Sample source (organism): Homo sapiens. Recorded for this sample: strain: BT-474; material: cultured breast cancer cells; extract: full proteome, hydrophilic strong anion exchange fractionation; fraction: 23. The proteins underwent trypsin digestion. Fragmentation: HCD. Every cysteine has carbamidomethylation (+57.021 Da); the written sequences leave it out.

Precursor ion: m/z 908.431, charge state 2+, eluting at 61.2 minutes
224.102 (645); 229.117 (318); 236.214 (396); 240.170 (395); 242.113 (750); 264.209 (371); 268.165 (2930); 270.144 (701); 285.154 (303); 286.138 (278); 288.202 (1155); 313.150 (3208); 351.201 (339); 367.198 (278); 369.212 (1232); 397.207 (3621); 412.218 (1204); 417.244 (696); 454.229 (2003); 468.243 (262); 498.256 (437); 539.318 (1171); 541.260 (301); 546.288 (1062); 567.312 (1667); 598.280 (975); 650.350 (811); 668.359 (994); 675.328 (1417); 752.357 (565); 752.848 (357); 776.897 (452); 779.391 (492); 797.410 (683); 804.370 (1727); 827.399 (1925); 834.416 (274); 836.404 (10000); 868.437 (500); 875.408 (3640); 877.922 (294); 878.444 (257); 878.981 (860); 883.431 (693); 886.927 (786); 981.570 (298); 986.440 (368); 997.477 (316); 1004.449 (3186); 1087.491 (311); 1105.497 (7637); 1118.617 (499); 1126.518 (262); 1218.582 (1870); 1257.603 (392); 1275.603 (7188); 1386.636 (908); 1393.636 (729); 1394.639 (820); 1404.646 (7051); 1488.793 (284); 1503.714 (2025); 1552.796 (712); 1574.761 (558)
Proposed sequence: [+43.0058]-TPAVEGLTEAEEEELR
Match probability: 99%
Modified residues: carbamylation on the N-terminus; Elemental formula: C75H122N20O32; Calculated mass: 1814.8534 Da; Matched intensity: 81%; Species: Homo sapiens; Observed mass: 1814.847 Da; Order taken from the database: L15-R16
Fragment ions: 224.102: b2-H2O, 229.117: internal VE, 242.113: b2, 268.165: internal PAV, 285.154: a3, 286.138: internal VEG, 288.202: y2, 313.150: b3, 397.207: internal PAVE, 412.218: b4, 417.244: y3, 454.229: internal PAVEG, 541.260: b5, 546.288: y4, 567.312: internal PAVEGL, 598.280: b6, 675.328: y5, 752.357: y13++, 804.370: y6, 827.399: y15-H2O++, 836.404: y15++, 875.408: y7, 986.440: y8-H2O, 1004.449: y8, 1087.491: y9-H2O, 1105.497: y9, 1218.582: y10, 1257.603: y11-H2O, 1275.603: y11, 1386.636: y12-H2O, 1404.646: y12, 1503.714: y13, 1574.761: y14